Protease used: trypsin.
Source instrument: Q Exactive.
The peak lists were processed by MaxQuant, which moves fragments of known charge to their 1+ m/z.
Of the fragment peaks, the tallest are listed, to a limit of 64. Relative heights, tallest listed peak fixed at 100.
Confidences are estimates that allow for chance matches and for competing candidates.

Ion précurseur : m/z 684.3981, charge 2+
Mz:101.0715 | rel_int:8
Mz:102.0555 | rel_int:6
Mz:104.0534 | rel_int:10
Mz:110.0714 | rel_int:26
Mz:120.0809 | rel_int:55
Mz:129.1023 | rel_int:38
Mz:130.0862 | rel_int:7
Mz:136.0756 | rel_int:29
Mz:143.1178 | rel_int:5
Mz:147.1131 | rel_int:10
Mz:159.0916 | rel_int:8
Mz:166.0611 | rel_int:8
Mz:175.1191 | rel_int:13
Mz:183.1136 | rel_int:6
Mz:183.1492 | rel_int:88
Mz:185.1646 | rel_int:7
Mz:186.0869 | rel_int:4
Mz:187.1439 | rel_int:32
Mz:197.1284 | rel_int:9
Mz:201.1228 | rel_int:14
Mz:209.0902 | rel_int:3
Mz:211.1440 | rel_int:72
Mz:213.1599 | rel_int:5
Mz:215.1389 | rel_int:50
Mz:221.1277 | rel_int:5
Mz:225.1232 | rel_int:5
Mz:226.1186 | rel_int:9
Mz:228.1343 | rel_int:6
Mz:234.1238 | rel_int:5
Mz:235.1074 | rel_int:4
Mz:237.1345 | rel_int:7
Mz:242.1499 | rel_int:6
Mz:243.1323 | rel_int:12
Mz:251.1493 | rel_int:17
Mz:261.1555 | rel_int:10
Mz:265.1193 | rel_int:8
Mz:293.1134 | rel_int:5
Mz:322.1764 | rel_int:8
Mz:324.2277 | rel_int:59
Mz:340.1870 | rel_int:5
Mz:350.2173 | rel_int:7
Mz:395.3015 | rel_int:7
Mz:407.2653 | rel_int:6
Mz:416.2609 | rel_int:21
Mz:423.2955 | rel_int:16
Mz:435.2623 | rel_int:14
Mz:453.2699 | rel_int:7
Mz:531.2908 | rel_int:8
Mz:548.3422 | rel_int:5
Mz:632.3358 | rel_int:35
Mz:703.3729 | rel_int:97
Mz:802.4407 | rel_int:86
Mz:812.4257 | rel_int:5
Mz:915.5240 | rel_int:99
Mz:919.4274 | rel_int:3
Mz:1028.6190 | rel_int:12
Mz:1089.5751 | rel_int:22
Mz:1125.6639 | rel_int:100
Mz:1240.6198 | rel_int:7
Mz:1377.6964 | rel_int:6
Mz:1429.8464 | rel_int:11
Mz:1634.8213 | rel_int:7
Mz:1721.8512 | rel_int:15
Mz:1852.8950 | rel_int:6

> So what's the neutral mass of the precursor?
The m/z less the proton mass (1.00728), all multiplied by 2, is 1366.782 Da.

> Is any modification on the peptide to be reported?
No, nothing to report.

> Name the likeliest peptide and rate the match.
EIPILVATDVAAR
P(correct): 0.99
Other candidates: none

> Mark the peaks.
ion	m/z
y11	1125.6639
y9	915.5240
y7	703.3729
internal IP-CO	183.1492
y8	802.4407
internal IP	211.1440
internal IPI	324.2277
a2	215.1389
y6	632.3358
y4	416.2609
internal PILV	423.2955
b4-H2O	435.2623
y1	175.1191
b2	243.1323
b3-H2O	322.1764
y5	531.2908
b4	453.2699
internal LV-CO	185.1646
a1	102.0555
internal VAA	242.1499
internal LV	213.1599
b3	340.1870
b2-H2O	225.1232
b5-H2O	548.3422

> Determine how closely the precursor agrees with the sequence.
The calculated m/z comes out at 684.3983, for an error of -0.3 ppm.